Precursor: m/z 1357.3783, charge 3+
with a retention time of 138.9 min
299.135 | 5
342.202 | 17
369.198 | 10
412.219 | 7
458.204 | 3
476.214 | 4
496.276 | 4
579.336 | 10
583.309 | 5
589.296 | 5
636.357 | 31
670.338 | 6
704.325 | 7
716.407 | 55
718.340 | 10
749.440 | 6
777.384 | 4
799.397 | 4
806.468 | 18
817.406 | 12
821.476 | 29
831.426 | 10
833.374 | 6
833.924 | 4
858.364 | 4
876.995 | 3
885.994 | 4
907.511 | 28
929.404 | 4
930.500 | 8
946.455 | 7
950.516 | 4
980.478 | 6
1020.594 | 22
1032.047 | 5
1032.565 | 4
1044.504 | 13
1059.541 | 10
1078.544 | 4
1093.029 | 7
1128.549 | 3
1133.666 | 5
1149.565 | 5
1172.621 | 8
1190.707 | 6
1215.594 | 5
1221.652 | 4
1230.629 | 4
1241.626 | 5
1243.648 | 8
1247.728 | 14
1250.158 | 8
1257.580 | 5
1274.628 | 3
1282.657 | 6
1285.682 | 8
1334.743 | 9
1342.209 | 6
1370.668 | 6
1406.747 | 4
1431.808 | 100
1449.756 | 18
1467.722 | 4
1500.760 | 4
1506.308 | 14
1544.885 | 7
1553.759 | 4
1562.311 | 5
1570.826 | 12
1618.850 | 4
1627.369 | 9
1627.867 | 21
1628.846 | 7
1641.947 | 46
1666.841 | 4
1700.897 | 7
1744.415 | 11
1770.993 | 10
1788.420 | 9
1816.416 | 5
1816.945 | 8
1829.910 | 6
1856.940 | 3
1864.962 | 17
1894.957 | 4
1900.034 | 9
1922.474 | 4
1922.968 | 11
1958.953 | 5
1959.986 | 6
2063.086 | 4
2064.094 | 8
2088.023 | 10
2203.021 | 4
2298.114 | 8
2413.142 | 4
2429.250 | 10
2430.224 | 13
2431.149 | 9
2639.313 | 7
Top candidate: LLDPGSSFLELSQLAGHELYEEPLPSGGIITGIGPIHGR - 99%
Elemental formula: C184H289N47O57
Calculated mass: 4069.1160 Da
Intensity explained: 75%
Bond coverage: 32 of 38
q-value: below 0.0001
Source protein: Methylcrotonoyl-CoA carboxylase beta chain, mitochondrial (MCCB, Q9LDD8)
Protein positions: 109-147
Protein's organism: Arabidopsis thaliana
Residues whose order the peaks leave open: S12-Q13, H17-E18, P35-I36, H37-R39
Peak identities: {"int PSGG": 299.14, "b3": 342.20, "y3": 369.20, "int PSGGI": 412.22, "int PGSSF": 476.21, "b5": 496.28, "y5": 579.34, "b6": 583.31, "int PGSSFL": 589.30, "y6": 636.36, "b7": 670.34, "y15++": 716.41, "y7": 749.44, "b8-H2O": 799.40, "y8": 806.47, "b8": 817.41, "y17++": 821.48, "y18-H2O++": 877.00, "y18++": 885.99, "y9": 907.51, "b9": 930.50, "y19++": 950.52, "y10": 1020.59, "y20++": 1032.05, "b10": 1059.54, "y11": 1133.67, "b11": 1172.62, "y12": 1190.71, "y23++": 1221.65, "b12-H2O": 1241.63, "y36+++": 1243.65, "y13": 1247.73, "y24++": 1250.16, "y25++": 1285.68, "y14": 1334.74, "y26++": 1342.21, "b13-NH3": 1370.67, "y15": 1431.81, "y28++": 1449.76, "y29++": 1506.31, "y16": 1544.89, "y30-NH3++": 1562.31, "y30++": 1570.83, "y31-NH3++": 1618.85, "y31++": 1627.37, "y31++ M+1": 1627.87, "b16": 1628.85, "y17": 1641.95, "y32++": 1700.90, "y33++": 1744.42, "y18": 1770.99, "y35++": 1816.42, "y36++": 1864.96, "b18": 1894.96, "y19": 1900.03, "y37++": 1922.47, "y37++ M+1": 1922.97, "y20": 2063.09, "y20 M+1": 2064.09, "b24": 2639.31}

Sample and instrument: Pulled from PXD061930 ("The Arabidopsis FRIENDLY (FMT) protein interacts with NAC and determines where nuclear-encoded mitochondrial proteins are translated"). The material is from Arabidopsis thaliana. The study asks which proteins are near the Arabidopsis FRIENDLY (FMT) protein during translation, using TurboID proximity labelling. Seedlings expressing Turbo-FMT or the Turbo-YFP control were labelled with biotin, with or without prior cycloheximide to block translation. Biotinylated proteins were purified and identified by LC-MS/MS. Recorded for this sample: material: seedlings; time: 8 days growth, 6 h biotin labelling; medium: liquid medium; extract: streptavidin-purified biotinylated proteins, on-bead trypsin digest. Proteins were cut into peptides with trypsin. Mass spectrometer used: Q Exactive Plus.